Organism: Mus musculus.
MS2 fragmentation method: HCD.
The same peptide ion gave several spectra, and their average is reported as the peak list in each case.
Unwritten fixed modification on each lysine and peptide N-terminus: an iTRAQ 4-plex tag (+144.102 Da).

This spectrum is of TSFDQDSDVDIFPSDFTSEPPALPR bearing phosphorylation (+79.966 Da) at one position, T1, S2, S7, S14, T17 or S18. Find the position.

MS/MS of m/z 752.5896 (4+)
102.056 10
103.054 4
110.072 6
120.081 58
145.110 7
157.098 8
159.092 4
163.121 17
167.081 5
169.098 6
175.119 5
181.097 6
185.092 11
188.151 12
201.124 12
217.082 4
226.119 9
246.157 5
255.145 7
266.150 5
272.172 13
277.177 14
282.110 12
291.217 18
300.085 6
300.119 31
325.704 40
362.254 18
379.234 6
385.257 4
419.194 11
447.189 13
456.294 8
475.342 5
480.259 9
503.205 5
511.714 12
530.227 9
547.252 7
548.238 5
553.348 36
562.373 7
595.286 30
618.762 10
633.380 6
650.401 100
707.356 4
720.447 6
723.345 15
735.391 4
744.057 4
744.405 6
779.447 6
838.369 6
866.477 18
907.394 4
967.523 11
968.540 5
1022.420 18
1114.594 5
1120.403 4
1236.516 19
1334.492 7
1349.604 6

It is S7, and not S2, that fits b3+ at 480.259, b4+ at 595.286 and b5+ at 723.345. It is S7, and not T1, that fits b3+ at 480.259, b4+ at 595.286 and b5+ at 723.345. Compatible with y13++ at 707.356, b8+ at 1120.403 and b10+ at 1334.492: S7. Not compatible: S14. The site is S7, and the peptide is written TSFDQDS(+79.97)DVDIFPSDFTSEPPALPR.

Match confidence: 99%
Matched peaks: 102.06 [imm E]; 120.08 [imm F]; 145.11 [whole tag]; 157.10 [int. PS-CO]; 167.08 [int. PS-H2O]; 169.10 [int. PA]; 175.12 [y1+]; 185.09 [int. PS]; 217.08 [int. SE]; 246.16 [b1+]; 255.15 [y2-NH3+]; 266.15 [int. PPA]; 272.17 [y2+]; 277.18 [y5++]; 282.11 [int. PSD-H2O]; 300.12 [int. PSD]; 325.70 [y6++]; 379.23 [int. PPAL]; 385.26 [y3+]; 447.19 [int. FPSD]; 456.29 [y4+]; 480.26 [b3+]; 548.24 [int. PSDFT]; 553.35 [y5+]; 595.29 [b4+]; 633.38 [y6-NH3+]; 650.40 [y6+]; 707.36 [y13++]; 723.35 [b5+]; 779.45 [y7+]; 838.37 [b6+]; 866.48 [y8+]; 907.39 [b7-H3PO4+]; 967.52 [y9+]; 968.54 [y9+ iso1]; 1022.42 [b8-H3PO4+]; 1114.59 [y10+]; 1120.40 [b8+]; 1236.52 [b10-H3PO4+]; 1334.49 [b10+]; 1349.60 [b11-H3PO4+]